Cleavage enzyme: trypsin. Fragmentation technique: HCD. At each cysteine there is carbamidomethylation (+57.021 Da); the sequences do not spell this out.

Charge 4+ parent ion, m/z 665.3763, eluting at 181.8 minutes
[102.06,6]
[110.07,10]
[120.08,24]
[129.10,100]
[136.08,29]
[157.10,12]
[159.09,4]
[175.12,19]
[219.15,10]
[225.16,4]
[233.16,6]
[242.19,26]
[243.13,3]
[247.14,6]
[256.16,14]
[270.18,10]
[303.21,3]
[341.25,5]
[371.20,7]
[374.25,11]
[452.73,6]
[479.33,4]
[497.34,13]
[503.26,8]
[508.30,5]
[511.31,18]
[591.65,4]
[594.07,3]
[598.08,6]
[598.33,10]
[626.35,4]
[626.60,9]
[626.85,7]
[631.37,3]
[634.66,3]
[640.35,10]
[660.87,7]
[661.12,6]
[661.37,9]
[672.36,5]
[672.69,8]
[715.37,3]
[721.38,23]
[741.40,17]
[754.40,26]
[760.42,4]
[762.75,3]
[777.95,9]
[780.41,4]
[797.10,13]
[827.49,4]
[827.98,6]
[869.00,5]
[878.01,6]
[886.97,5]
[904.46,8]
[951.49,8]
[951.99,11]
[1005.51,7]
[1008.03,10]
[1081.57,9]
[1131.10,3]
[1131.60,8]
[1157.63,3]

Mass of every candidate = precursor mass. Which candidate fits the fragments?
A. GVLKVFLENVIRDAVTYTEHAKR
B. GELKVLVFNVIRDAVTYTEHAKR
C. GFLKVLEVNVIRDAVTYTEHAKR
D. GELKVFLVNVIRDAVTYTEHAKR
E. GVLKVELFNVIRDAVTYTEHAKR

Candidate A, GVLKVFLENVIRDAVTYTEHAKR. The b and y ion matches total 30 for A, 18 for B, 18 for C, 18 for D and 26 for E.

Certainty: very strong
Interpreted peaks: Imm-E at 102.06, Imm-H at 110.07, Imm-F at 120.08, a2 at 129.10, Imm-Y at 136.08, b2 at 157.10, y1 at 175.12, internal-VF-CO at 219.15, a3 at 242.19, internal-LE at 243.13, internal-VF at 247.14, y4^2+ at 256.16, b3 at 270.18, y2 at 303.21, internal-VLK at 341.25, y6^2+ at 371.20, y3 at 374.25, y7^2+ at 452.73, b5-H2O at 479.33, b5 at 497.34, y8^2+ at 503.26, y4 at 511.31, y15^3+ at 591.65, y20^4+ at 598.08, y20^4+ M+1 at 598.33, y21^4+ at 626.35, y21^4+ M+1 at 626.60, y21^4+ M+2 at 626.85, y16^3+ at 634.66, y5 at 640.35, parent-H2O^4+ at 660.87, parent-NH3^4+ at 661.12, parent-NH3^4+ M+1 at 661.37, y17^3+ at 672.36, y17^3+ M+1 at 672.69, y18^3+ at 721.38, y6 at 741.40, y19^3+ at 754.40, b14^2+ at 777.95, y13^2+ at 780.41, y20^3+ at 797.10, b15^2+ at 827.49, b15^2+ M+1 at 827.98, b16-H2O^2+ at 869.00, b16^2+ at 878.01, y15^2+ at 886.97, y7 at 904.46, y16^2+ at 951.49, y16^2+ M+1 at 951.99, y8 at 1005.51, y17^2+ at 1008.03, y18^2+ at 1081.57, y19^2+ at 1131.10, y19^2+ M+1 at 1131.60